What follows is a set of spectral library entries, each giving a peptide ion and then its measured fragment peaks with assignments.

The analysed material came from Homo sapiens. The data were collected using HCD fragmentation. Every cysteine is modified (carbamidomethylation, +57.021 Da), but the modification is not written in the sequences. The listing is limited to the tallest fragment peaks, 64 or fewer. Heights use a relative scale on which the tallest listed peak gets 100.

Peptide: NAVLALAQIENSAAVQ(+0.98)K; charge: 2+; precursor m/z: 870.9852
1456.807 <34> [y14]; 1343.722 <41> [y13]; 1274.667 <7>;
1272.690 <45> [y12]; 1159.604 <75> [y11]; 1148.583 <7>;
1090.555 <8>; 1088.563 <44> [y10]; 1076.532 <7>;
1071.540 <18> [y10-NH3]; 1036.505 <8>; 1018.481 <8>;
974.455 <8>; 960.505 <38> [y9]; 907.438 <8>;
847.421 <48> [y8]; 781.463 <7> [b8]; 718.376 <24> [y7];
662.340 <13>; 653.402 <10> [b7]; 636.377 <14> [b7-NH3];
604.331 <13> [y6]; 601.271 <8>; 582.366 <18> [b6];
565.337 <12> [b6-NH3]; 540.317 <8>; 537.341 <9>;
523.291 <7>; 517.302 <11> [y5]; 469.279 <48> [b5];
465.200 <22>; 452.250 <21> [b5-NH3]; 446.260 <19> [y4];
441.284 <10> [a5]; 424.258 <10>; 398.243 <32> [b4];
381.214 <8> [b4-NH3]; 376.152 <33>; 375.225 <15> [y3];
370.209 <21>; 356.197 <8>; 339.167 <9>;
311.173 <10>; 299.172 <14>; 285.157 <100> [b3];
284.198 <12> [int AVL]; 276.156 <11> [y2]; 268.130 <9> [b3-NH3];
258.145 <12> [y2-H2O]; 257.164 <13> [a3]; 253.118 <7>;
215.140 <12>; 213.088 <24>; 201.124 <11>;
187.145 <12>; 186.088 <35> [b2]; 185.129 <10> [int LA];
185.092 <8>; 175.120 <8>; 171.077 <8>;
158.093 <16> [a2]; 147.114 <14> [y1]; 136.076 <28>;
129.103 <26> [y1-H2O]
Confidence in the match: high, 99%

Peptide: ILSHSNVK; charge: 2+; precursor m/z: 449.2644
784.434 <27> [y7]; 767.411 <3> [y7-NH3]; 766.427 <4> [y7-H2O];
751.412 <3> [b7]; 671.350 <100> [y6]; 654.328 <5> [y6-NH3];
653.338 <9> [y6-H2O]; 652.344 <3> [b6]; 638.323 <5>;
636.314 <3>; 635.332 <1>; 634.329 <1> [b6-H2O];
584.318 <14> [y5]; 525.244 <16>; 508.224 <1>;
507.234 <3>; 497.248 <5>; 447.258 <21> [y4];
440.259 <6> [precursor-H2O(2+)]; 438.212 <3> [int HSNV]; 433.088 <4>;
431.089 <1>; 426.176 <4> [int SHSN]; 423.275 <1>;
408.164 <1>; 392.720 <29> [y7(2+)]; 383.716 <4> [y7-H2O(2+)];
363.025 <42>; 362.213 <1>; 361.027 <24>;
360.224 <4> [y3]; 360.032 <3>; 346.997 <1>;
345.016 <4>; 344.017 <2>; 343.019 <3>;
339.143 <1> [int HSN]; 338.185 <1> [int LSH]; 336.179 <30> [y6(2+)];
327.174 <7> [y6-H2O(2+)]; 312.132 <1> [int SHS]; 292.662 <11> [y5(2+)];
246.184 <3> [y2]; 227.176 <16> [b2]; 227.043 <1>;
225.099 <8> [int SH]; 202.085 <2> [int SN]; 201.126 <2> [int LS];
199.181 <54> [a2]; 197.106 <2> [int SH-CO]; 169.055 <3>;
167.058 <3>; 149.047 <1>; 149.024 <5>;
147.113 <9> [y1]; 130.087 <6> [y1-NH3]; 129.105 <7>;
110.074 <3> [Imm-H]
Confidence in the match: high, 99%

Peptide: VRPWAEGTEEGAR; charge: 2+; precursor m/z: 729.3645
1435.128 <6>; 1256.597 <6>; 1202.550 <92> [y11];
1155.533 <7>; 1068.486 <6>; 1027.513 <8> [b9 iso1];
1026.505 <7> [b9]; 968.425 <7>; 919.421 <20> [y9];
854.379 <6>; 848.388 <7> [y8]; 767.354 <10>;
739.393 <10> [b6]; 720.350 <18>; 719.337 <29> [y7];
711.379 <5>; 710.325 <6>; 662.316 <5> [y6];
653.304 <8>; 566.270 <8>; 556.283 <4>;
503.275 <48>; 502.268 <32>; 501.271 <10>;
432.222 <33> [y4]; 357.172 <5>; 355.173 <5>;
303.180 <29> [y3]; 298.786 <4>; 284.143 <7> [int PW];
275.173 <7>; 257.639 <4>; 256.178 <42> [b2];
256.150 <6>; 246.350 <3>; 246.090 <4>;
239.151 <100> [b2-NH3]; 239.128 <6>; 239.118 <4>;
226.122 <4>; 216.786 <4>; 212.103 <3>;
197.129 <6>; 192.798 <3>; 185.106 <4>;
175.120 <39> [y1]; 170.093 <4>; 170.062 <3>;
158.093 <16> [y1-NH3]; 155.082 <6>; 147.114 <4>;
147.091 <3>; 138.067 <6>; 136.076 <5>;
129.145 <3>; 129.103 <7>; 127.087 <5>;
120.082 <3>; 115.088 <3>; 110.072 <5>
Confidence in the match: high, 99%

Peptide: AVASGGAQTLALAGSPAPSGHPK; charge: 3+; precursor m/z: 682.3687
2047.535 <6>; 1189.623 <14> [y13]; 1151.964 <5>;
1118.598 <14> [y12]; 1024.080 <4>; 1006.518 <20>;
1005.509 <15> [y11]; 1002.457 <19>; 1001.459 <14>;
978.169 <4>; 938.496 <13>; 934.475 <32> [y10];
902.478 <5> [y20(2+)]; 877.450 <14> [y9]; 859.439 <7> [y9-H2O];
790.427 <31> [y8]; 748.346 <4>; 719.362 <5>;
668.335 <6>; 667.188 <4>; 623.329 <6>;
622.333 <20> [y6]; 610.814 <4>; 547.265 <7> [int PAPSGH];
536.309 <18>; 503.246 <4>; 470.335 <100>;
457.214 <5>; 454.576 <3>; 443.721 <4>;
423.224 <22>; 397.214 <4>; 396.223 <5>;
395.231 <4>; 377.226 <3>; 371.934 <3>;
363.714 <4>; 324.231 <5>; 310.141 <4>;
284.125 <6>; 284.093 <3>; 260.196 <4>;
258.108 <5>; 244.166 <4> [y2]; 244.096 <3>;
242.151 <4> [b3]; 239.096 <6>; 230.113 <3>;
213.088 <3>; 212.103 <3>; 211.146 <7>;
183.150 <3>; 175.120 <6>; 173.129 <6>;
171.113 <36> [b2]; 169.098 <3>; 159.077 <5>;
157.134 <2>; 155.082 <6>; 147.113 <2> [y1];
143.118 <39> [a2]; 129.103 <14> [y1-H2O]; 120.082 <5>;
110.072 <2> [Imm-H]
Confidence in the match: high, 99%